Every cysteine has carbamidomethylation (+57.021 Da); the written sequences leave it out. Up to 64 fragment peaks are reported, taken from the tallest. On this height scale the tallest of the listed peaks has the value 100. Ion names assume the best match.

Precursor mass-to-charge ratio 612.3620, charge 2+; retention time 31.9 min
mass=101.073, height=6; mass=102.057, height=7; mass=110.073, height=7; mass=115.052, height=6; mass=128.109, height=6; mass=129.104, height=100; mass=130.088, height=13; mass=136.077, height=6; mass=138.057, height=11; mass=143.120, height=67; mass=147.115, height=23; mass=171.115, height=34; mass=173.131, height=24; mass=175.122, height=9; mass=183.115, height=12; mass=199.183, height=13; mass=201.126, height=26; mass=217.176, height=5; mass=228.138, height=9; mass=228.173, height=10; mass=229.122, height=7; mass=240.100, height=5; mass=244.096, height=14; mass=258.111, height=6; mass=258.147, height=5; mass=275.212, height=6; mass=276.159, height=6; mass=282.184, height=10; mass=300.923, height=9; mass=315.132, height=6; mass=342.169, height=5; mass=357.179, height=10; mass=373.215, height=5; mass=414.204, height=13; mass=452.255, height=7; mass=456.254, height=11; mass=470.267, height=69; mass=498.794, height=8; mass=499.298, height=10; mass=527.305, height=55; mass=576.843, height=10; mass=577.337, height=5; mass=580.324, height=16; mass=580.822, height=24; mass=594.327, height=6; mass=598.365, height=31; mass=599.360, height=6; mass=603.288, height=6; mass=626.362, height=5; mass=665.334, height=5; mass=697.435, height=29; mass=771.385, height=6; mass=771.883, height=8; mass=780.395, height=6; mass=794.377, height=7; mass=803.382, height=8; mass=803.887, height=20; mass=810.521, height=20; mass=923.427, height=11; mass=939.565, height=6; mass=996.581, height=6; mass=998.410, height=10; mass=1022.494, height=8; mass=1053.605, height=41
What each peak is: y1 at 147.115, y2 at 276.159, y3 at 373.215, y4 at 470.267, y5 at 598.365, y6 at 697.435, y7 at 810.521, y8 at 939.565, y9 at 996.581, y9^2+ at 498.794, y10 at 1053.605, y10^2+ at 527.305, y11^2+ at 576.843, b2 at 171.115, b3 at 228.138, b5 at 414.204, b7 at 626.362, y1-H2O at 129.104, y1-NH3 at 130.088, y2-H2O at 258.147, y4-H2O at 452.255, a2 at 143.120, int. GG at 115.052, int. VK at 228.173, int. GGE at 244.096, int. GGEI at 357.179, Imm-E at 102.057, y9^2+ 13C at 499.298
Best match: AVGGEIVKPPEK
ID confidence: 99%
Mods: none | Calculated mass: 1222.6921 Da | Error: +14.1 ppm | Share of listed intensity explained: 64% | Cleavages seen: 11 of 11 | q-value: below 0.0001 | From protein: VOC family protein (CKN69_10730, A0A2R8A185) | Location: 96-107 | Species: Carnobacterium divergens | Measured neutral mass: 1222.709 Da | Order not fixed by the main ion series: none

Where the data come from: Enzyme: trypsin. Which instrument and fragmentation? Q Exactive HF-X and HCD.